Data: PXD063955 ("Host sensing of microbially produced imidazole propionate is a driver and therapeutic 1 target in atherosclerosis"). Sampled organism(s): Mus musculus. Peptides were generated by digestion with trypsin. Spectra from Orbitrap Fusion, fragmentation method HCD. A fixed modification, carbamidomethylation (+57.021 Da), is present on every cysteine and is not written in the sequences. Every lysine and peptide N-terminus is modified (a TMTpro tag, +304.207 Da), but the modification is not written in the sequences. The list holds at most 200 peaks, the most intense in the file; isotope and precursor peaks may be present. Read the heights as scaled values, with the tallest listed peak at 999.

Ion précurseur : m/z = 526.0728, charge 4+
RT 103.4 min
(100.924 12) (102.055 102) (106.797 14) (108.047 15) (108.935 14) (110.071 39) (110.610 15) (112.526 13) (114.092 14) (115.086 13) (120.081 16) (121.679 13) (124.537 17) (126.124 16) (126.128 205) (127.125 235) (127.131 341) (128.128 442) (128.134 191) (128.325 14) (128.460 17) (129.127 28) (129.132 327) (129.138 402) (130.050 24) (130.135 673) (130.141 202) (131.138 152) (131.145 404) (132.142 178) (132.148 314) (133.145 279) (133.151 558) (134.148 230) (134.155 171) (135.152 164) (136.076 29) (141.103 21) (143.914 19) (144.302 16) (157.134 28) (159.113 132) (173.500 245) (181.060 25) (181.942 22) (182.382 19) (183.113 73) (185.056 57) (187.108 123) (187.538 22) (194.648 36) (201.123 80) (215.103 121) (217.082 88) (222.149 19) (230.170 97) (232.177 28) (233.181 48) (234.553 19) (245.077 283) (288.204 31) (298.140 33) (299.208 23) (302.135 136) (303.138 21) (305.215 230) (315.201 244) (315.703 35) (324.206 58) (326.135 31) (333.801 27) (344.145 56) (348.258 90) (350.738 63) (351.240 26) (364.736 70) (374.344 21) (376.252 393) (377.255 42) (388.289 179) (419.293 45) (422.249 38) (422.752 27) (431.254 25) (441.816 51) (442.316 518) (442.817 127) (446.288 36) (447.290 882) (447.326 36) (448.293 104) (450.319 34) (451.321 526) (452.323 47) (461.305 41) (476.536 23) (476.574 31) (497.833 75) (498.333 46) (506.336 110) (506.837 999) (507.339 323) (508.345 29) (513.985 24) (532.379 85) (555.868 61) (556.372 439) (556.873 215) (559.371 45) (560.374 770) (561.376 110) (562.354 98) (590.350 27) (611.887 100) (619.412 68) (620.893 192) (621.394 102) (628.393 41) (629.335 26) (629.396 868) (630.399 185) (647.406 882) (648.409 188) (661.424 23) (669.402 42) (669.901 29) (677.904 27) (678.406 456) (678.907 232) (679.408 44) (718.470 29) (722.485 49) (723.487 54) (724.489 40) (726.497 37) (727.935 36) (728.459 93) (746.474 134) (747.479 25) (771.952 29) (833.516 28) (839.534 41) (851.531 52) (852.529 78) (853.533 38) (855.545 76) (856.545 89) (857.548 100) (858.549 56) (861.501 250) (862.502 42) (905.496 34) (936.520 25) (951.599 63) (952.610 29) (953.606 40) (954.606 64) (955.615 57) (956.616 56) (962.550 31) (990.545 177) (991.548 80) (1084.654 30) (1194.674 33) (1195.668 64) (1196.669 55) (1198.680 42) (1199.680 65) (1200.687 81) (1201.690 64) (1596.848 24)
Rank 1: AALSVDEVEKK - 99%
Modifications: only the fixed ones
Formula: C75[13C]21H164N16[15N]6O28
Error: +0.4 ppm
Share of listed intensity explained: 81%
Cleavages seen: 10 of 10
Protein's organism: Mus musculus
Peak assignments:
451.321: y1
442.316: y2++
506.837: y3++
556.372: y4++
620.893: y5++
678.406: y6++
727.935: y7++
376.252: b1
447.290: b2
560.374: b3
647.406: b4
746.474: b5
861.501: b6
990.545: b7
497.833: y3-H2O++
611.887: y5-H2O++
669.402: y6-H2O++
629.396: b4-H2O
728.459: b5-H2O
348.258: a1
419.293: a2
532.379: a3
619.412: a4
962.550: a7
159.113: SV-CO internal
183.113: LS-H2O internal
187.108: SV internal
201.123: LS internal
215.103: VD internal
217.082: DE-CO internal
245.077: DE internal
302.135: SVD internal
326.135: VDE-H2O internal
344.145: VDE internal
562.354: EK internal
661.424: VEK internal
102.055: E immonium
305.215: cleaved tag
126.124: reporter
126.128: reporter
127.125: reporter
127.131: reporter
128.128: reporter
128.134: reporter
129.127: reporter
129.132: reporter
129.138: reporter
130.135: reporter
130.141: reporter
131.138: reporter
131.145: reporter
132.142: reporter
132.148: reporter
133.145: reporter
133.151: reporter
134.148: reporter
134.155: reporter
135.152: reporter
303.138: SVD internal 13C
377.255: b1 13C
442.817: y2++ 13C
448.293: b2 13C
452.323: y1 13C
498.333: y3-H2O++ 13C
507.339: y3++ 13C
556.873: y4++ 13C
561.376: b3 13C
621.394: y5++ 13C
630.399: b4-H2O 13C
648.409: b4 13C
669.901: y6-H2O++ 13C
678.907: y6++ 13C
679.408: y6++ 13C2
747.479: b5 13C
862.502: b6 13C
991.548: b7 13C